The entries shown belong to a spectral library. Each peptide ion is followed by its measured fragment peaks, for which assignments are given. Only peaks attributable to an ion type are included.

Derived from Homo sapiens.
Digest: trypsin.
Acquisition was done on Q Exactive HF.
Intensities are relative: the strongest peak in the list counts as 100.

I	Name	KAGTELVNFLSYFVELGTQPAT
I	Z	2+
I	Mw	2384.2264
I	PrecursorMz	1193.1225
101.071;6 <immonium Q>
120.066;3 <y1>
120.081;17 <immonium F>
136.076;12 <immonium Y>
141.066;5 <GT-18 internal>
141.102;21 <PA-28 internal>
159.076;2 <GT internal>
169.097;54 <PA internal>
173.092;12 <y2-18>
191.102;17 <y2>
212.103;4 <TQ-18 internal>
214.118;2 <VN internal>
215.139;2 <EL-28 internal>
219.149;5 <FV-28 internal>
225.123;4 <EL-18 internal>
229.118;7 <VE internal>
230.113;6 <TQ internal>
234.124;3 <NF-28 internal>
243.134;3 <EL internal>
247.144;5 <FV internal>
251.103;3 <SY internal>
262.118;4 <NF internal>
269.124;8 <GTQ-18 internal>
270.144;32 <y3-18>
287.135;5 <GTQ internal>
288.155;100 <y3>
297.156;3 <QPA internal>
311.139;4 <YF internal>
342.201;2 <ELV internal>
375.202;3 <NFL internal>
376.186;6 <FVE internal>
398.171;5 <SYF internal>
398.203;16 <y4-18>
400.219;7 <LGTQ internal>
401.203;3 <GTEL internal>
416.213;6 <y4>
469.242;2 <b5-18>
474.270;2 <LVNF internal>
487.252;4 <b5>
497.239;3 <SYFV internal>
511.253;6 <FLSY internal>
539.247;4 <YFVE internal>
556.271;2 <y6-18>
571.814;3 <b11-18^2>
580.820;2 <b11^2>
582.325;2 <b6-18>
600.335;9 <b6>
653.344;6 <b12-18^2>
662.349;3 <b12^2>
671.409;2 <a7>
687.368;3 <y7>
699.404;18 <b7>
726.878;3 <b13-18^2>
735.884;7 <b13^2>
776.407;2 <b14-18^2>
785.417;2 <b14^2>
785.918;3 <b14^2 13C>
813.446;6 <b8>
840.936;2 <b15-18^2>
849.943;2 <b15^2>
943.488;2 <b9-17>
960.514;8 <b9>
1055.584;2 <b10-18>
1073.597;13 <b10>
1142.615;5 <b11-18>
1160.630;7 <b11>
1305.683;2 <b12-18>
1323.695;8 <b12>
1470.763;6 <b13>
1569.830;5 <b14>
1698.874;4 <b15>
Conf.: confident, 99%